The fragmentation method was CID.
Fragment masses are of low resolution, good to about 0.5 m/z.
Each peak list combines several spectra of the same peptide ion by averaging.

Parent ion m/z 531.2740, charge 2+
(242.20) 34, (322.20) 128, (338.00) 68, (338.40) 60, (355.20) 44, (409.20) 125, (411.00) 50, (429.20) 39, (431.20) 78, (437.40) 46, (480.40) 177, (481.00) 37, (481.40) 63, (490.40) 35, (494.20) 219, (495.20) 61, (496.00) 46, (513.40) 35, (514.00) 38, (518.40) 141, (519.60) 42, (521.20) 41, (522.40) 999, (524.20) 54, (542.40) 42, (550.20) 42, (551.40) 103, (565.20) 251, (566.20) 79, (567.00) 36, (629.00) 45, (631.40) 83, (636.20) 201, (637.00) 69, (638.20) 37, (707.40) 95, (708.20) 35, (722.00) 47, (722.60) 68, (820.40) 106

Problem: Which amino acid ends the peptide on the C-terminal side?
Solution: Arginine (R)

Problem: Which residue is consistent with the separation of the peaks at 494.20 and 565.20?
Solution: Gap: 71.00 | Match: alanine (A) | Residue mass: 71.04

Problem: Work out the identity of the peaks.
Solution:
322.20 y_2
494.20 y_4
565.20 y_5
636.20 y_6
707.40 y_7
820.40 y_8
242.20 b_2
355.20 b_3
409.20 b_4-NH3
551.40 b_6-NH3
522.40 prec-H2O²⁺
495.20 y_4 13C
566.20 y_5 13C

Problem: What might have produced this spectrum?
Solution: QLLAAAGDM[Oxidation]R
Conf.: almost certain

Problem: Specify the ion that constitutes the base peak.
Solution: The ion observed at m/z 522.40 is prec-H2O²⁺. It represents the whole peptide after loss of water.

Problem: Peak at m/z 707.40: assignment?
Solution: What appears at m/z 707.40 is y_7, namely the last 7 residues (AAAGDMR), charge 1+.

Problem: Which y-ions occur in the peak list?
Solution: y2, y4, y5, y6, y7 and y8.